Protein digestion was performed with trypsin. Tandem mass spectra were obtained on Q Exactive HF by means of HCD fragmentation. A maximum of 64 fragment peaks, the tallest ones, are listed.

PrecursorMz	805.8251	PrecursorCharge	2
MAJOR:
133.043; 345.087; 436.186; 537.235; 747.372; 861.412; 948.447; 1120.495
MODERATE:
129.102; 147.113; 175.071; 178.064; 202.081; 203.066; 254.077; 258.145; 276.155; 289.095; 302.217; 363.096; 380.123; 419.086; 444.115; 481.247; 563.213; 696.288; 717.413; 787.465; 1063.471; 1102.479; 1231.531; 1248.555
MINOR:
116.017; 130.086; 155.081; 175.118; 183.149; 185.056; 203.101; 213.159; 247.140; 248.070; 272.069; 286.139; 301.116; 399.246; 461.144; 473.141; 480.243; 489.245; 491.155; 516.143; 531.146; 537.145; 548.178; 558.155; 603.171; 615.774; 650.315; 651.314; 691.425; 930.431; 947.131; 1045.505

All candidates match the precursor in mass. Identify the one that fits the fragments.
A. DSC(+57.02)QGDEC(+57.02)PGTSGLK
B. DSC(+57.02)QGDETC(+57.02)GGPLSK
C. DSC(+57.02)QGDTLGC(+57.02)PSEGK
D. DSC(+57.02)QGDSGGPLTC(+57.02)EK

DSC(+57.02)QGDSGGPLTC(+57.02)EK, candidate D. Matched b and y ions by option: 9 for A, 9 for B, 9 for C and 15 for D.

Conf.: 0.99
Peak annotations: 147.11 is y1+, 276.16 is y2+, 436.19 is y3+, 537.24 is y4+, 650.32 is y5+, 747.37 is y6+, 861.41 is y8+, 948.45 is y9+, 1063.47 is y10+, 1120.50 is y11+, 1248.56 is y12+, 203.07 is b2+, 363.10 is b3+, 491.16 is b4+, 548.18 is b5+, 129.10 is y1-H2O+, 130.09 is y1-NH3+, 258.15 is y2-H2O+, 930.43 is y9-H2O+, 1102.48 is y11-H2O+, 1231.53 is y12-NH3+, 615.77 is y12-H2O++, 696.29 is y13-NH3++, 185.06 is b2-H2O+, 345.09 is b3-H2O+, 473.14 is b4-H2O+, 531.15 is b5-NH3+, 175.07 is a2+, 155.08 is int(GP), 202.08 is int(SGG), 248.07 is int(SC(+57.02)), 289.10 is int(C(+57.02)Q), 301.12 is int(QGD), 461.14 is int(C(+57.02)QGD), 133.04 is Imm-C(cam)